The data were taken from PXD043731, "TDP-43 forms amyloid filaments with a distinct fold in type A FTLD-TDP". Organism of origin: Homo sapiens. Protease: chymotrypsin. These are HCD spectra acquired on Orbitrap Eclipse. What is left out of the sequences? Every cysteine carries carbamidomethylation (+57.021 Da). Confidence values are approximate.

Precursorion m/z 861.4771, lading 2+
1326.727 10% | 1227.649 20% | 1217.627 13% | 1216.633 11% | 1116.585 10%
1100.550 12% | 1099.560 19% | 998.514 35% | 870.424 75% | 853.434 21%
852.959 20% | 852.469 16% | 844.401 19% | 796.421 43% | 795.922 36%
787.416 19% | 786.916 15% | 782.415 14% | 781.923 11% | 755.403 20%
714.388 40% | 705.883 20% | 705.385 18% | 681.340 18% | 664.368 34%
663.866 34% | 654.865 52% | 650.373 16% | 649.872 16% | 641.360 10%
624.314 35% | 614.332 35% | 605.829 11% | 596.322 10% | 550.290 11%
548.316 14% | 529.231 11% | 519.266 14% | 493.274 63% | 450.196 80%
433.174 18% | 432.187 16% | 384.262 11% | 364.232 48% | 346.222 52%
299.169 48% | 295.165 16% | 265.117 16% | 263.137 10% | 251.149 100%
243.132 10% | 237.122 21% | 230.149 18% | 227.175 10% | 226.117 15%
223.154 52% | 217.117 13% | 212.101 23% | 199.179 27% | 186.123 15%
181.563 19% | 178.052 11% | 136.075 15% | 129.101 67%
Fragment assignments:
immonium Y 136.08
y2 295.17
b4 529.23
b9^2 550.29
b10-NH3^2 605.83
b10^2 614.33
b5-H2O 624.31
b11-H2O^2 654.87
b11^2 663.87
b11^2 13C 664.37
b12-H2O^2 705.39
b12-NH3^2 705.88
b12^2 714.39
b6 755.40
b13-H2O^2 786.92
b13-NH3^2 787.42
b13^2 795.92
b13^2 13C 796.42
parent-H2O^2 852.47
parent-NH3^2 852.96
b7 870.42
b8 998.51
b9 1099.56
b10 1227.65
b11 1326.73
Peptide matches: {"NEERLIDKTKVTYL": 0.99}
Molecular formula: C76H128N20O25
Mass error: +2.1 ppm
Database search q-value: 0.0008
Protein match: Dystrophia myotonica WD repeat-containing protein (DMWD, Q09019)
Observed mass: 1720.940 Da